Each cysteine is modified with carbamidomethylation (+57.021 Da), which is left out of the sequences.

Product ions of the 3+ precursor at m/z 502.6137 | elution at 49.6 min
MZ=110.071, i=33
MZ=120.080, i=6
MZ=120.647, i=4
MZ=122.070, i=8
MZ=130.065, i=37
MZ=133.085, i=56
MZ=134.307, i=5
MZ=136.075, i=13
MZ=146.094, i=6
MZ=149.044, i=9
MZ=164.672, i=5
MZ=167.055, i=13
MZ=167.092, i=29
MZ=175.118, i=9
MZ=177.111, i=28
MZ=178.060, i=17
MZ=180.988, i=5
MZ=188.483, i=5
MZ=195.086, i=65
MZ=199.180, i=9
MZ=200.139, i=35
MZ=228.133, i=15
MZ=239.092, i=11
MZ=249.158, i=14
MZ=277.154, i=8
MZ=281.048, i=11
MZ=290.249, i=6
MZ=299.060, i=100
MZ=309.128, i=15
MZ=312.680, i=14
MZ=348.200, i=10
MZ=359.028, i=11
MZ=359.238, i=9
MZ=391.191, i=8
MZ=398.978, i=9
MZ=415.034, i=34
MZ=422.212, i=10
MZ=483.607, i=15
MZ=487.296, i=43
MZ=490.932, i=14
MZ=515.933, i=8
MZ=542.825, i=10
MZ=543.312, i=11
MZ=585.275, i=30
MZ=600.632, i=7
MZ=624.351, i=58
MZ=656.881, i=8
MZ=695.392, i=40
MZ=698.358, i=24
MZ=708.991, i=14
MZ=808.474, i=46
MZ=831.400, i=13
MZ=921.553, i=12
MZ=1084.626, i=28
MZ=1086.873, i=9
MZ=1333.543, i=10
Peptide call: GHNIYILAHQLAR (0.99)
PTMs: none | Elemental formula: C68H108N22O17 | Monoisotopic mass: 1504.8263 Da | Precursor mass error: -4.6 ppm | Matched intensity: 53% | Backbone bonds with an ion: 11 of 12 | Measured neutral mass: 1504.819 Da
Peak identities:
MZ=110.071, i=33, ion=imm(H)
MZ=120.080, i=6, ion=unknown
MZ=120.647, i=4, ion=unknown
MZ=122.070, i=8, ion=unknown
MZ=130.065, i=37, ion=unknown
MZ=133.085, i=56, ion=unknown
MZ=134.307, i=5, ion=unknown
MZ=136.075, i=13, ion=imm(Y)
MZ=146.094, i=6, ion=unknown
MZ=149.044, i=9, ion=unknown
MZ=164.672, i=5, ion=unknown
MZ=167.055, i=13, ion=unknown
MZ=167.092, i=29, ion=a2
MZ=175.118, i=9, ion=y1
MZ=177.111, i=28, ion=unknown
MZ=178.060, i=17, ion=unknown
MZ=180.988, i=5, ion=unknown
MZ=188.483, i=5, ion=unknown
MZ=195.086, i=65, ion=b2
MZ=199.180, i=9, ion=unknown
MZ=200.139, i=35, ion=int(NI-CO)
MZ=228.133, i=15, ion=int(NI)
MZ=239.092, i=11, ion=unknown
MZ=249.158, i=14, ion=int(IY-CO)
MZ=277.154, i=8, ion=int(IY)
MZ=281.048, i=11, ion=unknown
MZ=290.249, i=6, ion=unknown
MZ=299.060, i=100, ion=unknown
MZ=309.128, i=15, ion=b3
MZ=312.680, i=14, ion=y5++
MZ=348.200, i=10, ion=y6++
MZ=359.028, i=11, ion=unknown
MZ=359.238, i=9, ion=y3
MZ=391.191, i=8, ion=unknown
MZ=398.978, i=9, ion=unknown
MZ=415.034, i=34, ion=unknown
MZ=422.212, i=10, ion=b4
MZ=483.607, i=15, ion=y12+++
MZ=487.296, i=43, ion=y4
MZ=490.932, i=14, ion=unknown
MZ=515.933, i=8, ion=unknown
MZ=542.825, i=10, ion=unknown
MZ=543.312, i=11, ion=unknown
MZ=585.275, i=30, ion=b5
MZ=600.632, i=7, ion=unknown
MZ=624.351, i=58, ion=y5
MZ=656.881, i=8, ion=unknown
MZ=695.392, i=40, ion=y6
MZ=698.358, i=24, ion=b6
MZ=708.991, i=14, ion=unknown
MZ=808.474, i=46, ion=y7
MZ=831.400, i=13, ion=unknown
MZ=921.553, i=12, ion=y8
MZ=1084.626, i=28, ion=y9
MZ=1086.873, i=9, ion=unknown
MZ=1333.543, i=10, ion=unknown

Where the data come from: The sample was sourced from Homo sapiens. For these spectra the fragmentation method was HCD.